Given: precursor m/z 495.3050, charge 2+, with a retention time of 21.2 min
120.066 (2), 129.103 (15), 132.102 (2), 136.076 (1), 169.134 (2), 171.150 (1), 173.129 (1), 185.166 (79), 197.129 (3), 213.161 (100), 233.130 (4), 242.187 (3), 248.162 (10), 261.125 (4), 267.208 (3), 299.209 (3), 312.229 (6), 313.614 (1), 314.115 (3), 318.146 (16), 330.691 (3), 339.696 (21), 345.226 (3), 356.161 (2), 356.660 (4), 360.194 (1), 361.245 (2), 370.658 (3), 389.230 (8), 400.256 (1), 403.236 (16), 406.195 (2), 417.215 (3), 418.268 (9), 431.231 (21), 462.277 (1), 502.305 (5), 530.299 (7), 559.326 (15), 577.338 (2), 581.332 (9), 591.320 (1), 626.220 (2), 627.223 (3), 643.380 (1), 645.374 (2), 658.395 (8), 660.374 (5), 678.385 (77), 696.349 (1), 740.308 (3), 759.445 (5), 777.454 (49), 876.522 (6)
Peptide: LVVPYGLKT (high)
Chemical formula: C48H80N10O12
Calculated monoisotopic mass: 988.5957 Da
Mass error: -0.3 ppm
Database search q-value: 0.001
Specificity: one end was not made by the enzyme
Order taken from the database: none
Assignments: 120.07 y1 | 248.16 y2 | 361.25 y3 | 418.27 y4 | 581.33 y5 | 678.39 y6 | 339.70 y6++ | 777.45 y7 | 389.23 y7++ | 876.52 y8 | 213.16 b2 | 312.23 b3 | 400.26 y4-H2O | 660.37 y6-H2O | 330.69 y6-H2O++ | 759.45 y7-H2O | 185.17 a2 | 169.13 VP-CO internal | 197.13 VP internal | 233.13 PY-CO internal | 242.19 LK internal | 261.13 PY internal | 299.21 GLK internal | 318.15 PYG internal | 360.19 VPY internal | 417.22 VPYG internal | 431.23 PYGL internal | 559.33 PYGLK internal | 136.08 Imm-Y

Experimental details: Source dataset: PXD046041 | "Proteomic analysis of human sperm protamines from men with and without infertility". The material is from Homo sapiens. Sample conditions: material: sperm; extract: acid-extracted protamines, gel bands of protamine 1 and 2. Enzyme: trypsin. The instrument was Orbitrap Fusion Lumos.